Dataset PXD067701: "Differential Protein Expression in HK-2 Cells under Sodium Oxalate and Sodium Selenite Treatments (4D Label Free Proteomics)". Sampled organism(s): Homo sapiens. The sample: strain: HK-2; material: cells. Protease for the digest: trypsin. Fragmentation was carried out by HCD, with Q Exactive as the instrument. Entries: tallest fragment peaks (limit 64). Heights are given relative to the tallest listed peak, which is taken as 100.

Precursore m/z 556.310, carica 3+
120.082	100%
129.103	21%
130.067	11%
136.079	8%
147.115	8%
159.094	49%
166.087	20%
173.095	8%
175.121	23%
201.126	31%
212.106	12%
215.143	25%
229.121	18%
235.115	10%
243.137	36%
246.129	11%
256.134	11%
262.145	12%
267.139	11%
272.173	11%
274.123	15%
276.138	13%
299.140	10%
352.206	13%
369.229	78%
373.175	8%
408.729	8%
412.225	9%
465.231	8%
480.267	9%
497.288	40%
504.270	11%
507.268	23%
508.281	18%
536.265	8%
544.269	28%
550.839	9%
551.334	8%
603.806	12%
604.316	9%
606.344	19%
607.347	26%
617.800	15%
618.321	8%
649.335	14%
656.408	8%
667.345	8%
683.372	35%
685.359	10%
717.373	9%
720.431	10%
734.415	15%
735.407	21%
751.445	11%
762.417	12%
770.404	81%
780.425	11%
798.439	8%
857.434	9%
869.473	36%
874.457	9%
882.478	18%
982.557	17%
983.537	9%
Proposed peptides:
1. ATTPNSLLVSWQPPR 0.99
Modified residues: none
Elemental formula: C75H119N21O22
Calculated monoisotopic mass: 1665.8839 Da
Explained intensity: 39%
Bond coverage: 9 of 14
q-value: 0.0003
Species: Homo sapiens
Neutral mass: 1665.908 Da
Termini: one end was not made by the enzyme
Residues whose order the peaks leave open: A1-T2, T3-L7
Fragment assignments:
120.082	100% = ?
129.103	21% = ?
130.067	11% = ?
136.079	8% = ?
147.115	8% = ?
159.094	49% = W immonium
166.087	20% = ?
173.095	8% = b2
175.121	23% = y1
201.126	31% = ?
212.106	12% = ?
215.143	25% = ?
229.121	18% = ?
235.115	10% = ?
243.137	36% = ?
246.129	11% = ?
256.134	11% = b3-H2O
262.145	12% = ?
267.139	11% = ?
272.173	11% = y2
274.123	15% = ?
276.138	13% = ?
299.140	10% = internal PNS
352.206	13% = y3-NH3
369.229	78% = y3
373.175	8% = ?
408.729	8% = ?
412.225	9% = internal PNSL
465.231	8% = ?
480.267	9% = y4-NH3
497.288	40% = y4
504.270	11% = ?
507.268	23% = ?
508.281	18% = ?
536.265	8% = ?
544.269	28% = ?
550.839	9% = ?
551.334	8% = ?
603.806	12% = ?
604.316	9% = ?
606.344	19% = ?
607.347	26% = ?
617.800	15% = ?
618.321	8% = ?
649.335	14% = ?
656.408	8% = ?
667.345	8% = b7-H2O
683.372	35% = y5
685.359	10% = b7
717.373	9% = ?
720.431	10% = ?
734.415	15% = ?
735.407	21% = ?
751.445	11% = ?
762.417	12% = ?
770.404	81% = y6
780.425	11% = b8-H2O
798.439	8% = b8
857.434	9% = ?
869.473	36% = y7
874.457	9% = ?
882.478	18% = ?
982.557	17% = y8
983.537	9% = ?